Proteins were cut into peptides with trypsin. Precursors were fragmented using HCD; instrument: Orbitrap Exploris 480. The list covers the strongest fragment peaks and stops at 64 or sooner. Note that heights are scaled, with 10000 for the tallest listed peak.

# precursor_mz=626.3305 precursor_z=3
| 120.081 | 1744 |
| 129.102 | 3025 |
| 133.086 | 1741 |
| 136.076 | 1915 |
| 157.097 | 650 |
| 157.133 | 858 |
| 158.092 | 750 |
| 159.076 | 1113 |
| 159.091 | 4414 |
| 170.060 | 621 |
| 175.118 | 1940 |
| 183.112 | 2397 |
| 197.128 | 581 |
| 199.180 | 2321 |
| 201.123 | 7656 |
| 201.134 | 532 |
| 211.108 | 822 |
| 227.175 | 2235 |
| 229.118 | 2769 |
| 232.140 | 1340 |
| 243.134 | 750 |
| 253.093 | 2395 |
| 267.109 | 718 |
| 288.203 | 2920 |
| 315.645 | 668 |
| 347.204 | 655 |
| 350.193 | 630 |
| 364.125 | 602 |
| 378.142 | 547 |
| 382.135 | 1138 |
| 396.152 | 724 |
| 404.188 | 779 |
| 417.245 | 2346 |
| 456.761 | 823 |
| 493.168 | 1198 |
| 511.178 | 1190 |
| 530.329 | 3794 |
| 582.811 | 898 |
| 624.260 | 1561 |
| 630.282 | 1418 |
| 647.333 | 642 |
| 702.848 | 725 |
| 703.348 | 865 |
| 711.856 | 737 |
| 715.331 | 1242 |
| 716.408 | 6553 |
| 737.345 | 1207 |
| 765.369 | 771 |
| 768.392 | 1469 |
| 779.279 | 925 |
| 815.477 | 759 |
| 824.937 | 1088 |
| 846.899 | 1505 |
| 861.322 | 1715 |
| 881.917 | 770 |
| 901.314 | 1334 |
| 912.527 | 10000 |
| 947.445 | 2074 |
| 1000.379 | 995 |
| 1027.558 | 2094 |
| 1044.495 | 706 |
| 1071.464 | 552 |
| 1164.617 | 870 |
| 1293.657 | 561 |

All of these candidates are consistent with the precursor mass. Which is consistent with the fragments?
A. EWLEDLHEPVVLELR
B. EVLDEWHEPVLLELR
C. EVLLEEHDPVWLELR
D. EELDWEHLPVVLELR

The peptide is EVLLEEHDPVWLELR (C). In terms of matched b and y ions, the counts are 4 for A, 7 for B, 16 for C and 4 for D.

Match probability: 0.99
Fragment matches: {"158.09": "y1-NH3", "159.09": "immonium W", "175.12": "y1", "197.13": "int(PV)", "199.18": "int(LL-CO)", "201.12": "a2", "211.11": "b2-H2O", "227.18": "int(LL)", "229.12": "b2", "243.13": "int(LE)", "253.09": "int(HD)", "267.11": "int(EH)", "288.20": "y2", "350.19": "y5-NH3 2+", "364.13": "int(EHD-H2O)", "378.14": "int(EEH-H2O)", "382.14": "int(EHD)", "396.15": "int(EEH)", "417.25": "y3", "511.18": "int(EEHD)", "530.33": "y4", "582.81": "y9 2+", "647.33": "y10 2+", "702.85": "y11-H2O 2+", "703.35": "y11-H2O 2+ 13C", "711.86": "y11 2+", "716.41": "y5", "768.39": "y12 2+", "815.48": "y6", "824.94": "y13 2+", "912.53": "y7", "947.45": "b8-H2O", "1027.56": "y8", "1044.50": "b9-H2O", "1164.62": "y9", "1293.66": "y10"}